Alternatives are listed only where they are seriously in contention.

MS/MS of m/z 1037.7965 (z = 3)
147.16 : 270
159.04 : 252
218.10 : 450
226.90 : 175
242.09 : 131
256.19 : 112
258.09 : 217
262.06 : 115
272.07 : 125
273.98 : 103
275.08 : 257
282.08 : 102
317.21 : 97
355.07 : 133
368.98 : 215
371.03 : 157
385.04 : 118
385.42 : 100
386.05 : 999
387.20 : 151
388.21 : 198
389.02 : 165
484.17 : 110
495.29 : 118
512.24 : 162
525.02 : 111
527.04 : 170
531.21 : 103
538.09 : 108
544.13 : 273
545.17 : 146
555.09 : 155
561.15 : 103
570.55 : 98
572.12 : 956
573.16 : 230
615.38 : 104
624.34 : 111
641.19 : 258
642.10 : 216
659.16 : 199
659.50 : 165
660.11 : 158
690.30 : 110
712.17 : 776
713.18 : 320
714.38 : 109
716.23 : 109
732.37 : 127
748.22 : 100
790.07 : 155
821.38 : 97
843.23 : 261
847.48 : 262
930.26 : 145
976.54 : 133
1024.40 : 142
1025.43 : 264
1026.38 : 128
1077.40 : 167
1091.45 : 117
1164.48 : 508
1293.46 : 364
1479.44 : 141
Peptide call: C(cam)NQ(-nh3)WSALSGGILTC(cam)TGEESTEDC(cam)IAAVAK (55%) or C(cam)N(-nh3)QWSALSGGILTC(cam)TGEESTEDC(cam)IAAVAK (15%) or another sequence or form (30%)
The site of the modification is ambiguous.
Neutral mass: 3110.368 Da
Peak identities (top candidate): 147.16 y1 | 159.04 Imm-W | 218.10 y2 | 258.09 b2-NH3 | 275.08 b2 | 317.21 y3 | 368.98 b3-NH3 | 386.05 b3 | 387.20 b3 isotope | 388.21 y4 | 544.13 a4 | 572.12 b4 or y6 | 641.19 b5-H2O | 659.16 b5 | 712.17 b6-H2O or y13 2+ | 732.37 y7 | 843.23 b7 | 847.48 y8 | 930.26 b8 | 976.54 y9 | 1077.40 y10 | 1091.45 y21 2+ | 1164.48 y11 | 1293.46 y12 | 1479.44 y14

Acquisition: Peptides were produced with trypsin as the protease. Fragmentation: HCD. Low-resolution MS/MS; allow 0.5 m/z on fragment masses.